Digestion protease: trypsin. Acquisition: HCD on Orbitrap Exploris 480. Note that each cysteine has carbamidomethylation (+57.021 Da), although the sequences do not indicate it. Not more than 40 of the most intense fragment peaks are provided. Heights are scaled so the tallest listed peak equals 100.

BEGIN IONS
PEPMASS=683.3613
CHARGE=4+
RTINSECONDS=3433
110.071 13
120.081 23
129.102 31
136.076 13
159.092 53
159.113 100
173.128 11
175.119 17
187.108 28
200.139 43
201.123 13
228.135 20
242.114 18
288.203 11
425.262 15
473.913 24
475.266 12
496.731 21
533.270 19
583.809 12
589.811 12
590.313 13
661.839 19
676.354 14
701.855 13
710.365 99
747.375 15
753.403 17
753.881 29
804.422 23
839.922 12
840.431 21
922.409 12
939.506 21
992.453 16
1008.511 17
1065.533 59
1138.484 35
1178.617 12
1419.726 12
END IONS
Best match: SVWGGKPGAVLTASPGSIGGFGANHHLR (prob. 99%)
Mass error: +0.4 ppm
Share of listed intensity explained: 75%
Backbone bonds with an ion: 15 of 27
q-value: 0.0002
Observed mass: 2729.416 Da
Fragment annotation:
159.113  a2
710.365  y14^2+
1065.533  y10
159.092  W immonium
753.881  y15^2+
187.108  b2
473.913  y14^3+
804.422  y7
120.081  F immonium
840.431  b9
939.506  b10
228.135  GAV internal
661.839  y13^2+
533.270  y10^2+
242.114  SPG internal
1008.511  y9
175.119  y1
425.262  y3
201.123  SI internal
590.313  y25^4+
110.071  H immonium
701.855  y14-NH3^2+
839.922  y17^2+
1419.726  y14
589.811  y11^2+
1178.617  y11
288.203  y2
173.128  SI-CO internal